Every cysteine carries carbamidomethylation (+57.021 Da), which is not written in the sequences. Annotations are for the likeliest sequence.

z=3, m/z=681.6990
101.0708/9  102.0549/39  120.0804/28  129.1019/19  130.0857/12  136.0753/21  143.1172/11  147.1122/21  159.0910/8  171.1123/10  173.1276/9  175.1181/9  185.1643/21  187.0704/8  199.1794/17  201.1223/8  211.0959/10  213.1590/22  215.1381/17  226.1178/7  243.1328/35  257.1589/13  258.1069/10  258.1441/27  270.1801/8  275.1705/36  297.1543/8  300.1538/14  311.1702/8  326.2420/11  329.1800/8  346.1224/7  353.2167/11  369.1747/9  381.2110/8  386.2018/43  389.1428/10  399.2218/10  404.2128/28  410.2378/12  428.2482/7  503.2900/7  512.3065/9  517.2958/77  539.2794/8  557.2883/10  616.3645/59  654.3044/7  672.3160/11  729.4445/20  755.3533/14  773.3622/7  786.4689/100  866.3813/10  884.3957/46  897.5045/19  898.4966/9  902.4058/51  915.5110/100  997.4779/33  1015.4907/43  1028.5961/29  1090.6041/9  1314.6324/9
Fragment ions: Imm-Q at 101.0708 | Imm-E at 102.0549 | y1-H2O+ at 129.1019 | y1-NH3+ at 130.0857 | a2+ at 143.1172 | y1+ at 147.1122 | b2+ at 171.1123 | int(TV-CO) at 173.1276 | int(LV-CO) at 185.1643 | int(EG) at 187.0704 | int(TV) at 201.1223 | int(LV) at 213.1590 | int(EL-CO) at 215.1381 | int(EL) at 243.1328 | y2-H2O+ at 257.1589 | int(EQ) at 258.1069 | y2-NH3+ at 258.1441 | int(GLV) at 270.1801 | y2+ at 275.1705 | int(IEG) at 300.1538 | b4-H2O+ at 311.1702 | int(LVL) at 326.2420 | b4+ at 329.1800 | int(EDT) at 346.1224 | y3-H2O+ at 386.2018 | int(EGLV) at 399.2218 | y3+ at 404.2128 | b5-H2O+ at 410.2378 | b5+ at 428.2482 | y4+ at 517.2958 | b6-H2O+ at 539.2794 | b6+ at 557.2883 | y5+ at 616.3645 | b7-H2O+ at 654.3044 | b7+ at 672.3160 | y6+ at 729.4445 | b8-H2O+ at 755.3533 | b8+ at 773.3622 | y7+ at 786.4689 | b9-H2O+ at 884.3957 | y8-H2O+ at 897.5045 | b9+ at 902.4058 | y8+ at 915.5110 | b10-H2O+ at 997.4779 | b10+ at 1015.4907 | y9+ at 1028.5961 | b13+ at 1314.6324
Proposed peptide: LGGTVEDTELIEGLVLEQK, probability 0.99
PTMs: none
Molecular formula: C89H151N21O33
Bond coverage: 16 of 18
Protein match: T-complex protein 1 subunit delta (LOC116287567, A0A6P8HBP9)
Observed mass: 2042.075 Da
Order not shown by the fragments: L1-G2, G3-T4

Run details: The specimen is from Actinia fragacea. Sample details: material: nematocysts; extract: SDT buffer protein extract, trypsin digest. Cleaved with trypsin. MS used: Q Exactive HF.